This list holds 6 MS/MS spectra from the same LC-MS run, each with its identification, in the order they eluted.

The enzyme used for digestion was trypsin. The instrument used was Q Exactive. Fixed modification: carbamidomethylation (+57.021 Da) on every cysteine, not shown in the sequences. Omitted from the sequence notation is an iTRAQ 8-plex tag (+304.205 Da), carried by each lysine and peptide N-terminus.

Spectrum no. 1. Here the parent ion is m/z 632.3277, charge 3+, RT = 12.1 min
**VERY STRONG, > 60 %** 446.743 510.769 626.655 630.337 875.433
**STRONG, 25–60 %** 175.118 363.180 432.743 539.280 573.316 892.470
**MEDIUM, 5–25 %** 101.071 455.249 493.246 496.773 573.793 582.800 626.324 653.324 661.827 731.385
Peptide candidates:
1) RGSTGEQGSTGPLGMR [very high]
Fragment matches: 101.071 (immonium Q); 175.118 (y1); 363.180 (y3); 446.743 (b6(2+)); 493.246 (y10-18(2+)); 510.769 (b7(2+)); 539.280 (b8(2+)); 573.316 (y5); 573.793 (b9-18(2+)); 582.800 (b9(2+)); 626.324 (parent-18(3+)); 626.655 (parent-17(3+)); 630.337 (y6); 653.324 (b11-17(2+)); 661.827 (b11(2+)); 731.385 (y7); 875.433 (y9); 892.470 (b6)

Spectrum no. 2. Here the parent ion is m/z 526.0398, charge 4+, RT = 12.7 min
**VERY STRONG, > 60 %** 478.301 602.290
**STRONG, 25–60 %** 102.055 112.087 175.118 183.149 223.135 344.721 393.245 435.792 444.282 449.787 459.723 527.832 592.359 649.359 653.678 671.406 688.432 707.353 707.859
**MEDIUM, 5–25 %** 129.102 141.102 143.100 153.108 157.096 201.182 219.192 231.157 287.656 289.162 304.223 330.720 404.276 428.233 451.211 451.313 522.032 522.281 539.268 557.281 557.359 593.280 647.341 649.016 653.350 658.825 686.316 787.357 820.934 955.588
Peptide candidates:
1) RLNPIGVENTEENRR [very high]
Fragment matches: 102.055 (immonium E); 112.087 (immonium R-17); 129.102 (int(GV-28)); 157.096 (int(GV)); 175.118 (y1); 223.135 (y3(2+)); 231.157 (b1(2+)); 287.656 (y4(2+)); 344.721 (b3(2+)); 393.245 (b4(2+)); 428.233 (y3-17); 449.787 (b5(2+)); 451.211 (y7-17(2+)); 459.723 (y7(2+)); 478.301 (b6(2+)); 527.832 (b7(2+)); 557.281 (y4-17); 557.359 (b2-17); 592.359 (b8(2+)); 593.280 (y10-18(2+)); 602.290 (y10(2+)); 658.825 (y11(2+)); 671.406 (b3-17); 686.316 (y5-17); 688.432 (b3); 707.353 (y12(2+)); 707.859 (y12(2+) 13C); 787.357 (y6-17); 820.934 (y14(2+)); 955.588 (b6)

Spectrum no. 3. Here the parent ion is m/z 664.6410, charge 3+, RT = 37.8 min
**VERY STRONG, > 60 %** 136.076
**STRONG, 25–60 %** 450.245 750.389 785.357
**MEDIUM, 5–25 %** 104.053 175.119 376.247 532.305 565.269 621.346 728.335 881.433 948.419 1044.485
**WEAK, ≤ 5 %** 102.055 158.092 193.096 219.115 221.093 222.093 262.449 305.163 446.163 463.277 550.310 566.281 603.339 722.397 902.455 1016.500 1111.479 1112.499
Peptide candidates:
1) ASSAEMYYGYDGAFR [very high]
Fragment matches: 102.055 (immonium E); 104.053 (immonium M); 136.076 (immonium Y); 158.092 (y1-17); 175.119 (y1); 305.163 (y2-17); 376.247 (b1); 450.245 (y4); 463.277 (b2); 532.305 (b3-18); 550.310 (b3); 565.269 (y5); 603.339 (b4-18); 621.346 (b4); 722.397 (a5); 728.335 (y6); 750.389 (b5); 785.357 (y7); 881.433 (b6); 948.419 (y8); 1016.500 (a7); 1044.485 (b7); 1111.479 (y9)

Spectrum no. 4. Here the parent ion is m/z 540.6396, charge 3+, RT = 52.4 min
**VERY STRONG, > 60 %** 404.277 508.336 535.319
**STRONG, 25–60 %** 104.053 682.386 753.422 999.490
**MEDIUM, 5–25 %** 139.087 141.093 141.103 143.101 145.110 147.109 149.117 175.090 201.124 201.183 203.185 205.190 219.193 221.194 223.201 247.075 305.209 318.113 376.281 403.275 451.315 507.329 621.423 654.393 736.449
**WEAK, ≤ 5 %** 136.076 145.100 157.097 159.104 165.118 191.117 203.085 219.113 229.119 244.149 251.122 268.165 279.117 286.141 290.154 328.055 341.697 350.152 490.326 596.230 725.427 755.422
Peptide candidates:
1) VMFAMDIGK [very high]
Fragment matches: 104.053 (immonium M); 175.090 (int(AM-28)); 191.117 (int(FA-28)); 201.124 (int(DI-28)); 203.085 (int(AM)); 219.113 (int(FA)); 229.119 (int(DI)); 247.075 (int(MD)); 279.117 (int(MF)); 305.209 (whole tag); 350.152 (int(MFA)); 376.281 (a1); 404.277 (b1); 451.315 (y1); 490.326 (y2-18); 507.329 (a2); 508.336 (y2); 535.319 (b2); 621.423 (y3); 654.393 (a3); 682.386 (b3); 725.427 (a4); 736.449 (y4); 753.422 (b4); 999.490 (b6)

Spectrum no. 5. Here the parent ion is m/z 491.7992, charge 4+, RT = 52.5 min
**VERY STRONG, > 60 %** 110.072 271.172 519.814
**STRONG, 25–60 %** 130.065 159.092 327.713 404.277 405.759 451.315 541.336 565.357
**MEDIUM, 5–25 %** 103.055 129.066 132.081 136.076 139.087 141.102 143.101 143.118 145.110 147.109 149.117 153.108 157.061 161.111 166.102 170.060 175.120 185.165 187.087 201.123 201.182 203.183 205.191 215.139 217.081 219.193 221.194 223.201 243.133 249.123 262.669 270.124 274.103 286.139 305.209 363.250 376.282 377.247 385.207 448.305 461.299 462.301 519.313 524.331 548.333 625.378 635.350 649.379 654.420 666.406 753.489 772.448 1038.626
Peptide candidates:
1) VHLVGIDIFTNK [very high]
Fragment matches: 110.072 (immonium H); 249.123 (int(FT)); 271.172 (b2(2+)); 286.139 (int(GID)); 305.209 (whole tag); 327.713 (b3(2+)); 376.282 (a1); 377.247 (b4(2+)); 385.207 (int(VGID)); 404.277 (b1); 405.759 (b5(2+)); 451.315 (y1); 462.301 (b6(2+)); 519.814 (b7(2+)); 541.336 (b2); 548.333 (y2-17); 565.357 (y2); 649.379 (y3-17); 654.420 (b3); 666.406 (y3); 753.489 (b4); 1038.626 (b7)

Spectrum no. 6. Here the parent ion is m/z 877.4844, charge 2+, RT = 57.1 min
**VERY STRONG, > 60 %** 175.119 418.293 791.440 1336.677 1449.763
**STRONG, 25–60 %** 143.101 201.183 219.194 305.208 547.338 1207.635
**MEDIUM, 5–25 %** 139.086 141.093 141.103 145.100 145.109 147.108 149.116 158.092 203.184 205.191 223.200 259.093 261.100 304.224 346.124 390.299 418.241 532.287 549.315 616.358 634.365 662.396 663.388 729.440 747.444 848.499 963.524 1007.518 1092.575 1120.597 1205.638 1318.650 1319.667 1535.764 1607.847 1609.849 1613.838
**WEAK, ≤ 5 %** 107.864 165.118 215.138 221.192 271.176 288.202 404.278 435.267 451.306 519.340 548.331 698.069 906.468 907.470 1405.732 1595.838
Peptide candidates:
1) LESLTDEINFLR [very high]
Fragment matches: 158.092 (y1-17); 175.119 (y1); 215.138 (int(LT)); 271.176 (y2-17); 288.202 (y2); 346.124 (int(TDE)); 390.299 (a1); 418.241 (y3-17); 418.293 (b1); 435.267 (y3); 519.340 (a2); 532.287 (y4-17); 547.338 (b2); 549.315 (y4); 616.358 (b3-18); 634.365 (b3); 662.396 (y5); 729.440 (b4-18); 747.444 (b4); 791.440 (y6); 848.499 (b5); 906.468 (y7); 907.470 (y7 13C); 963.524 (b6); 1007.518 (y8); 1092.575 (b7); 1120.597 (y9); 1205.638 (b8); 1207.635 (y10); 1318.650 (y11-18); 1319.667 (y11-17); 1336.677 (y11); 1449.763 (b10-17)